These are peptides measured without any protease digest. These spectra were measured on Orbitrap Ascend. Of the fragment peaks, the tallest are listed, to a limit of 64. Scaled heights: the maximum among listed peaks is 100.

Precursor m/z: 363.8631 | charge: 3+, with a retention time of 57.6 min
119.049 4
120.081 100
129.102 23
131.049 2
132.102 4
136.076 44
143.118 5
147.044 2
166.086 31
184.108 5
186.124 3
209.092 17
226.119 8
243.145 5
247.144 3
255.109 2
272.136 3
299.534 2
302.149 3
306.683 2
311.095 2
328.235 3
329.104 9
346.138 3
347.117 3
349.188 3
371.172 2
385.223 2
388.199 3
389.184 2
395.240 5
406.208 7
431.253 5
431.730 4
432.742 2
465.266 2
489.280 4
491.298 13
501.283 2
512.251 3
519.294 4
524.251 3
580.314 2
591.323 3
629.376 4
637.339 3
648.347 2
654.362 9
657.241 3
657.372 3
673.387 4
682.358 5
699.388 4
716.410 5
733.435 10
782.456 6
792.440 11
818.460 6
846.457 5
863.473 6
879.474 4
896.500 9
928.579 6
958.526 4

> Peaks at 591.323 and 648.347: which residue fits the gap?
Gap 57.024: glycine (G), residue mass 57.021.

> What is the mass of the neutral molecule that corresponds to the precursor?
1088.567 Da; that is (m/z − 1.00728) times 3.

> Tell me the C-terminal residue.
F, that is, phenylalanine.

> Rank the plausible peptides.
NKYGKGIYF, 99%

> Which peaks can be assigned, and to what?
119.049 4 n/a
120.081 100 F immonium
129.102 23 n/a
131.049 2 n/a
132.102 4 n/a
136.076 44 Y immonium
143.118 5 n/a
147.044 2 n/a
166.086 31 y1
184.108 5 n/a
186.124 3 internal-GK
209.092 17 n/a
226.119 8 b2-17
243.145 5 b2
247.144 3 n/a
255.109 2 n/a
272.136 3 n/a
299.534 2 n/a
302.149 3 n/a
306.683 2 n/a
311.095 2 n/a
328.235 3 n/a
329.104 9 n/a
346.138 3 n/a
347.117 3 n/a
349.188 3 internal-KYG
371.172 2 n/a
385.223 2 n/a
388.199 3 b3-18
389.184 2 b3-17
395.240 5 n/a
406.208 7 b3
431.253 5 n/a
431.730 4 n/a
432.742 2 n/a
465.266 2 n/a
489.280 4 n/a
491.298 13 n/a
501.283 2 n/a
512.251 3 n/a
519.294 4 n/a
524.251 3 n/a
580.314 2 n/a
591.323 3 b5
629.376 4 n/a
637.339 3 n/a
648.347 2 b6
654.362 9 n/a
657.241 3 n/a
657.372 3 n/a
673.387 4 n/a
682.358 5 n/a
699.388 4 n/a
716.410 5 n/a
733.435 10 n/a
782.456 6 n/a
792.440 11 n/a
818.460 6 n/a
846.457 5 n/a
863.473 6 n/a
879.474 4 n/a
896.500 9 n/a
928.579 6 n/a
958.526 4 n/a

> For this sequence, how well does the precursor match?
A theoretical m/z of 363.8624 puts the error at +1.8 ppm.

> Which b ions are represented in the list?
b2, b3, b5 and b6.

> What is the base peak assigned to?
The signal at m/z 120.081 is annotated F immonium: the immonium ion of phenylalanine.

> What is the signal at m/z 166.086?
The ion y1 gives the peak at m/z 166.086; it corresponds to the last residue (F), charge 1+.